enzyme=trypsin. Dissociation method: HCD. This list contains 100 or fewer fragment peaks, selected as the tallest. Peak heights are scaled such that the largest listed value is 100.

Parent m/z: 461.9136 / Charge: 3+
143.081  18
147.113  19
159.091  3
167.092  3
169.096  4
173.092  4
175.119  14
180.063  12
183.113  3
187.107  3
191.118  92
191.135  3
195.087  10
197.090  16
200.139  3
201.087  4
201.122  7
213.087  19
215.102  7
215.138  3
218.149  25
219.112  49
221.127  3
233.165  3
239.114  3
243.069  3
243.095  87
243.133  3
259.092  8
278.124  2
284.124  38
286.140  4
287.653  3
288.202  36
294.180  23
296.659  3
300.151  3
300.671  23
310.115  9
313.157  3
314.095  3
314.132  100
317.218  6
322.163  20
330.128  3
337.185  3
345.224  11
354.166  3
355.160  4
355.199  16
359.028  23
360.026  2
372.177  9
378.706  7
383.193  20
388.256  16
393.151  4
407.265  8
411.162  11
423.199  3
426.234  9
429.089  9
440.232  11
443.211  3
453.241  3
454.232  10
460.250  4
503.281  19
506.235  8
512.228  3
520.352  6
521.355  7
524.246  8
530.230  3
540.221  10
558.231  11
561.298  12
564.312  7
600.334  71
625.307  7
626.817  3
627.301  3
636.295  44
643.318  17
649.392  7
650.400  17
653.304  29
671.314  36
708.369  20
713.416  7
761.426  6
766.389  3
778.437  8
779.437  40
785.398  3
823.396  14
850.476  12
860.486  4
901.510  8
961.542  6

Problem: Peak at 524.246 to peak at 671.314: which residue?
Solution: The separation is 147.068, consistent with phenylalanine (F) at residue mass 147.068.

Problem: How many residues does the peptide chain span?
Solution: A total of 13 residues.

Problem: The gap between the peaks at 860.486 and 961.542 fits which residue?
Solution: Peak-to-peak difference 101.056; matches threonine (T), residue mass 101.048.

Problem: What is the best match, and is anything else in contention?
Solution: LDGHTFIPDAVAK (0.99)

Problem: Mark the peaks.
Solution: y1 = 147.11, y2-H2O = 200.14, a2 = 201.12, y2 = 218.15, PDA internal = 284.12, b3 = 286.14, y6++ = 300.67, DGH internal = 310.12, y3 = 317.22, PDAV internal = 383.19, y4 = 388.26, DGHT internal = 411.16, b4 = 423.20, PDAVA internal = 454.23, y5 = 503.28, b5-H2O = 506.24, b5 = 524.25, y6 = 600.33, y12-H2O++ = 626.82, a6 = 643.32, b6-H2O = 653.30, b6 = 671.31, y7 = 713.42, b7-H2O = 766.39, y8 = 860.49, y9 = 961.54
Probably co-isolated: VDFTDGIR [z=2] - y1 = 175.12, b2 = 215.10, y2 = 288.20, y3 = 345.22, y4 = 460.25, y5 = 561.30, y6 = 708.37, y7 = 823.40